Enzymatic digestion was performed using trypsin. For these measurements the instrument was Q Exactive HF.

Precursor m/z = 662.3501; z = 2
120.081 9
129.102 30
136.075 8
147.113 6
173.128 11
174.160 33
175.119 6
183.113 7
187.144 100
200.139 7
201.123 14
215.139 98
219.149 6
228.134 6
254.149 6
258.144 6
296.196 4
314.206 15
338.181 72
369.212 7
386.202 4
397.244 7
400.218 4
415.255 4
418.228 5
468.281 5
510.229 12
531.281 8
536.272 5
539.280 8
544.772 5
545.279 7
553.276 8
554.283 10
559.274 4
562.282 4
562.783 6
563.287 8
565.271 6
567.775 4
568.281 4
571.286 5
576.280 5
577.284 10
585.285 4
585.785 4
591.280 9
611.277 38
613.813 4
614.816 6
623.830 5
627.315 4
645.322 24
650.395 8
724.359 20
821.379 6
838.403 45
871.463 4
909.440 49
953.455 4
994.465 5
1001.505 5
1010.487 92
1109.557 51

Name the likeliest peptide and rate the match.
TLVTANLTGDYR (almost certain)

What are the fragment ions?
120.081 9 none
129.102 30 none
136.075 8 imm Y
147.113 6 none
173.128 11 internal VT-CO
174.160 33 none
175.119 6 y1
183.113 7 internal VT-H2O
187.144 100 a2
200.139 7 internal NL-CO
201.123 14 internal VT
215.139 98 b2
219.149 6 none
228.134 6 internal NL
254.149 6 none
258.144 6 none
296.196 4 b3-H2O
314.206 15 b3
338.181 72 y2
369.212 7 none
386.202 4 internal VTAN
397.244 7 b4-H2O
400.218 4 internal TANL
415.255 4 b4
418.228 5 none
468.281 5 b5-H2O
510.229 12 y4
531.281 8 none
536.272 5 none
539.280 8 none
544.772 5 none
545.279 7 none
553.276 8 none
554.283 10 none
559.274 4 none
562.282 4 none
562.783 6 none
563.287 8 none
565.271 6 none
567.775 4 none
568.281 4 none
571.286 5 none
576.280 5 none
577.284 10 none
585.285 4 none
585.785 4 none
591.280 9 none
611.277 38 y5
613.813 4 none
614.816 6 none
623.830 5 none
627.315 4 none
645.322 24 none
650.395 8 none
724.359 20 y6
821.379 6 y7-NH3
838.403 45 y7
871.463 4 none
909.440 49 y8
953.455 4 none
994.465 5 none
1001.505 5 none
1010.487 92 y9
1109.557 51 y10

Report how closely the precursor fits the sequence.
Theory gives m/z 662.3488; the error is then +2.0 ppm.